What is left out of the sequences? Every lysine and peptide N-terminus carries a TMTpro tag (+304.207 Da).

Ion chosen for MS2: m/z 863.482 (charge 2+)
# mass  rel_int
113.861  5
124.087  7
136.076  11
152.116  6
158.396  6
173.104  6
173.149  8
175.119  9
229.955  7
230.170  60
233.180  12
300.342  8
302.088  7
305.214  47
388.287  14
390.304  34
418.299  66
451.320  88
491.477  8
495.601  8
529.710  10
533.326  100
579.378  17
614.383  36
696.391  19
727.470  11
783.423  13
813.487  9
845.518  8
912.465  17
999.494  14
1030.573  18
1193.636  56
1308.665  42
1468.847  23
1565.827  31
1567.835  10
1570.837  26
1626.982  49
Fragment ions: [(136.08, "immonium Y"), (305.21, "cleaved tag"), (390.30, "a1"), (418.30, "b1"), (451.32, "y1"), (533.33, "b2"), (614.38, "y2"), (696.39, "b3"), (727.47, "y3"), (783.42, "b4"), (912.47, "b5"), (999.49, "b6"), (1030.57, "y6"), (1193.64, "y7"), (1308.67, "y8")]
Leading candidate: IN(deam)YSESLYK, probability 0.99
Molecular formula: C67[13C]14H126N12[15N]4O24
Monoisotopic mass: 1724.9482 Da
Matched intensity: 62%
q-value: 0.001
Species: Mus musculus

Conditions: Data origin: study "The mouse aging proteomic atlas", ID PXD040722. Sample species: Mus musculus. Protease for the digest: trypsin. Which instrument? Orbitrap Fusion Lumos.